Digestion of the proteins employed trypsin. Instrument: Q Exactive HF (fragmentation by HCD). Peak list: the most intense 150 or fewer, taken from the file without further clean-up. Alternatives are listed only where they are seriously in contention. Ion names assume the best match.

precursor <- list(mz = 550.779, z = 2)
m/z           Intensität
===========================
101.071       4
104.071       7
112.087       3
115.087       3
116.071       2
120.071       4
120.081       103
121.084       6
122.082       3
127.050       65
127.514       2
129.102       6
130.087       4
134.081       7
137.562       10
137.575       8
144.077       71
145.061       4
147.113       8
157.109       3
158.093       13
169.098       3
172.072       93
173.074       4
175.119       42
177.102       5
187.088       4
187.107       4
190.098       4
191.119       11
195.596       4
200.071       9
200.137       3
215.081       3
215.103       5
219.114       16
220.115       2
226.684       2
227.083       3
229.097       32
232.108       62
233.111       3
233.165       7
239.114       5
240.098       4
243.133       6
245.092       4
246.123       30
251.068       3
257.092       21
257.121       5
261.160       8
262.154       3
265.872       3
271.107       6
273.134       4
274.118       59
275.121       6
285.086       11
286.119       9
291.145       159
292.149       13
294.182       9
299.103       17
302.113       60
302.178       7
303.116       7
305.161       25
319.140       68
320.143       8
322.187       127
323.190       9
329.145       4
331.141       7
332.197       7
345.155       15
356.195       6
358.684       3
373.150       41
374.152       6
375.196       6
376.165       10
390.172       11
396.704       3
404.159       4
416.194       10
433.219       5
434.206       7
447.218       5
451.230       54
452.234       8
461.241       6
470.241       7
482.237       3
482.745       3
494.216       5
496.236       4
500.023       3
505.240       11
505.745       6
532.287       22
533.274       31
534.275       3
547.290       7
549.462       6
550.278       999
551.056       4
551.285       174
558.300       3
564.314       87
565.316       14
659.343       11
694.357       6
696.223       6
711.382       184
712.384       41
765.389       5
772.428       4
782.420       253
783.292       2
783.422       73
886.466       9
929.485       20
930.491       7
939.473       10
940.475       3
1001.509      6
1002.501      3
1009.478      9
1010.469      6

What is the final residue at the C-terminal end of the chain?
That is arginine (R).

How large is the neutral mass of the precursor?
Taking the proton mass 1.00728 off the m/z and then multiplying by 2 gives 1099.543 Da.

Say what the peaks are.
112.087 is imm(R-NH3), 120.081 is imm(F), 121.084 is imm(F) isotope, 144.077 is a1, 157.109 is y1-H2O, 158.093 is y1-NH3, 172.072 is b1, 173.074 is b1 isotope, 175.119 is y1, 191.119 is internal FA-CO, 219.114 is internal FA, 220.115 is internal FA isotope, 233.165 is internal FL-CO, 243.133 is internal LE, 261.160 is internal FL, 291.145 is a2, 292.149 is a2 isotope, 302.113 is b2-NH3, 303.116 is b2-NH3 isotope, 305.161 is y2-NH3, 319.140 is b2, 320.143 is b2 isotope, 322.187 is y2, 323.190 is y2 isotope, 332.197 is internal AFL, 356.195 is y5 2+, 373.150 is b3-NH3, 374.152 is b3-NH3 isotope, 433.219 is y3-H2O, 434.206 is y3-NH3, 451.230 is y3, 452.234 is y3 isotope, 461.241 is internal AFLE, 547.290 is y4-NH3, 564.314 is y4, 565.316 is y4 isotope, 694.357 is y5-NH3, 711.382 is y5, 712.384 is y5 isotope, 765.389 is y6-NH3, 782.420 is y6, 783.422 is y6 isotope, 929.485 is y7, 930.491 is y7 isotope

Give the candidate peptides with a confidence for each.
(+57.02)-NFAFLEFR
Match probability: 0.85
Close rivals: none of these, probability 0.15

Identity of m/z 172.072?
At m/z 172.072 the ion is b1, which denotes the first residue (N), charge 1+.

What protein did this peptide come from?
Splicing factor U2AF 65 kDa subunit (U2AF2, P26368), residues 196 to 203.